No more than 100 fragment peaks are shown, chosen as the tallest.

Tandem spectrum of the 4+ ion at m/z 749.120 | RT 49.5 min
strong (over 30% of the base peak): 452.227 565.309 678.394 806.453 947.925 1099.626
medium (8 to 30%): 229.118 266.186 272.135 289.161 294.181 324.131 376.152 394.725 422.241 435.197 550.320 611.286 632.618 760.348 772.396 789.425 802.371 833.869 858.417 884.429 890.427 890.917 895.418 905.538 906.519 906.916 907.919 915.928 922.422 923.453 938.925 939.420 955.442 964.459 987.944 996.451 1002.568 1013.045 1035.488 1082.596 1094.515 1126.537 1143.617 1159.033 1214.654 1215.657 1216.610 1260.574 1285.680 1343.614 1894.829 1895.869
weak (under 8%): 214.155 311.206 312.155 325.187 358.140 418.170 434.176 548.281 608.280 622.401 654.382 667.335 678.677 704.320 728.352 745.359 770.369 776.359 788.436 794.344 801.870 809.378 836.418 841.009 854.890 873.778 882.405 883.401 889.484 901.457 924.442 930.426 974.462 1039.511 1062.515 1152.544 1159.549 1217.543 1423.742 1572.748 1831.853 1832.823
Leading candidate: DLM[+15.9949]LM[+15.9949]SHLQDNIQHADPPVQILYNR
Chance of being right: 99%
Chemical formula: C129H205N37O41S2
Calculated mass: 2992.4535 Da
Share of listed intensity explained: 66%
Bonds covered: 13 of 24
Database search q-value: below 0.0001
Measured neutral mass: 2992.451 Da
Order taken from the database: D1-L2, L4-D10, N11-H14, N24-R25
Fragment assignments:
  229.12 b2
  272.14 y2-NH3
  289.16 y2
  294.18 int(PPV)
  312.16 b3-CH4SO
  324.13 int(HAD)
  325.19 int(PVQ)
  358.14 b3-H2O
  376.15 b3
  422.24 int(PPVQ)
  435.20 y3-NH3
  452.23 y3
  548.28 y4-NH3
  550.32 y9 2+
  565.31 y4
  678.39 y5
  789.43 y6-NH3
  806.45 y6
  854.89 b14 2+
  889.48 y15 2+
  890.43 b15 2+
  905.54 y7
  938.93 b16-H2O 2+
  939.42 b16-NH3 2+
  947.93 b16 2+
  955.44 b8-H2O
  987.94 b17-NH3 2+
  996.45 b17 2+
  1002.57 y8
  1082.60 y9-NH3
  1094.52 b19 2+
  1099.63 y9
  1214.65 y10
  1215.66 y10 13C
  1285.68 y11
  1894.83 b16

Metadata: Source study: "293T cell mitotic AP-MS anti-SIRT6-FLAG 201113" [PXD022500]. This sample is of Homo sapiens origin. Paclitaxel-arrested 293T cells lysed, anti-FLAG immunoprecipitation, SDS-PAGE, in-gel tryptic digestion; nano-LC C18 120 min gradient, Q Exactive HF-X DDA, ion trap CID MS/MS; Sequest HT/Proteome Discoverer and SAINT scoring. Sample conditions: strain: HEK293T; material: cells; treatment: paclitaxel (mitotic arrest); time: mitosis; medium: DMEM with 10% fetal bovine serum; extract: anti-FLAG immunoprecipitation, in-gel digest. The sample was digested using trypsin. Spectra were acquired by HCD fragmentation.